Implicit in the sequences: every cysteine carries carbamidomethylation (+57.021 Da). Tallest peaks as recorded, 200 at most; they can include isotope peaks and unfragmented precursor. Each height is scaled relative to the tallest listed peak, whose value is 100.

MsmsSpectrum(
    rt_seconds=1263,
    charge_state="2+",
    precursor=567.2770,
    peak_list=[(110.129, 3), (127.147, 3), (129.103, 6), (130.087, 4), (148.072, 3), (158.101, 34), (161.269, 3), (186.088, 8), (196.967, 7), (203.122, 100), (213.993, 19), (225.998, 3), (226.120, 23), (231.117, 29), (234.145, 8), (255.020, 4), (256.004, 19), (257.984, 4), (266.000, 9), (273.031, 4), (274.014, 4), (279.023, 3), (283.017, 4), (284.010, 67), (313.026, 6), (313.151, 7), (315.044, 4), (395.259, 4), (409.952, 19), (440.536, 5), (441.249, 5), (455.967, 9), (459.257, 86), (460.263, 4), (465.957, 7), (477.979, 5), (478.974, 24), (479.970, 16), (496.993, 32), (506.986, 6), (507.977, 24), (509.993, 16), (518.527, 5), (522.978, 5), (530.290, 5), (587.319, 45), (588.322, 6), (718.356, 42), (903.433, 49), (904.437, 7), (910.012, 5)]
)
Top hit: MVGQMGAPQSK - 99%
Monoisotopic mass: 1132.5369 Da | Error: +2.2 ppm | Explained intensity: 53% | Bonds covered: 6 of 10 | Source protein: Stromal membrane-associated protein 1 (SMAP1, Q8IYB5) | Protein positions: 398-408 | Order not shown by the fragments: M1-V2, G3-Q4, P8-Q9, S10-K11
Assignments:
129.10  y1-H2O
130.09  y1-NH3
186.09  int GQ
203.12  a2
226.12  int PQ
231.12  b2
234.15  y2
313.15  int PQS
441.25  y4-H2O
459.26  y4
460.26  y4+i
530.29  y5
587.32  y6
588.32  y6+i
718.36  y7
903.43  y9
904.44  y9+i

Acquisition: The sample originates from Homo sapiens. Fragmentation mode: HCD.